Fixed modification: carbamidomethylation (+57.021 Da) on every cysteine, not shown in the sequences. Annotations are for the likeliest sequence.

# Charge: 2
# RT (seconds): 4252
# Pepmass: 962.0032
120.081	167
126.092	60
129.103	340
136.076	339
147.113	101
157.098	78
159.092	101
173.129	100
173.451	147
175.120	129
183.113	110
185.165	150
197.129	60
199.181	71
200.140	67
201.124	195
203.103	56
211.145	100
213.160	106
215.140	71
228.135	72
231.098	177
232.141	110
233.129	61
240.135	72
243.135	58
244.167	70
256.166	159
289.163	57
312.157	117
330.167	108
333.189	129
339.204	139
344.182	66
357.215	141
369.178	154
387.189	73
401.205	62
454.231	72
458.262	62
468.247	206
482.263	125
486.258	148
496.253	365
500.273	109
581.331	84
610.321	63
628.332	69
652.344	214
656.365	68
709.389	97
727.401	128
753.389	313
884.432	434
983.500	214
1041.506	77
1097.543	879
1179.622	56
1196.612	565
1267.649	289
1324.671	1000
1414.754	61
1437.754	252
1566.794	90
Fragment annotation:
129.103: a2
136.076: Y immonium
157.098: b2
173.129: internal VT-CO
175.120: y1
183.113: internal VT-H2O
201.124: internal VT
203.103: internal TE-CO
215.140: internal EL-CO
228.135: internal GAV
231.098: internal TE
232.141: y2
243.135: internal EL
256.166: b3
312.157: internal VTE-H2O
330.167: internal VTE
333.189: y3
339.204: b4-H2O
344.182: internal TEL
357.215: b4
401.205: internal TELG
458.262: a5
468.247: b5-H2O
486.258: b5
496.253: y4
581.331: b6-H2O
652.344: y6
656.365: b7
709.389: b8-H2O
727.401: b8
753.389: y7
884.432: y8
983.500: y9
1097.543: y10
1196.612: y11
1267.649: y12
1324.671: y13
1437.754: y14
1566.794: y15
Candidate sequences:
#1 GVVTELGAVNVMTGVYTGR (99%)
Theoretical neutral mass: 1921.9931 Da | Error: -0.7 ppm | Explained intensity: 78% | Cleavages seen: 16 of 18 | Residues whose order the peaks leave open: G1-V2, G14-V15

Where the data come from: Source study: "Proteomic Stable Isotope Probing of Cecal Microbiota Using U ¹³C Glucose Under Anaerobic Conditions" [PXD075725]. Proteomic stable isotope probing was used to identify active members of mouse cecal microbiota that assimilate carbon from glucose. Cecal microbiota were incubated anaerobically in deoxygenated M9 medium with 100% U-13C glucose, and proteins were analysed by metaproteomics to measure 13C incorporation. Sample conditions: organism: mouse cecal microbiota; treatment: 100% U-13C glucose labelling; medium: deoxygenated M9 medium with 0.3 g/L sodium thioglycolate; setting: anaerobic incubation. Cleavage enzyme: trypsin. Fragmentation was carried out by HCD, with Orbitrap Fusion Lumos as the instrument.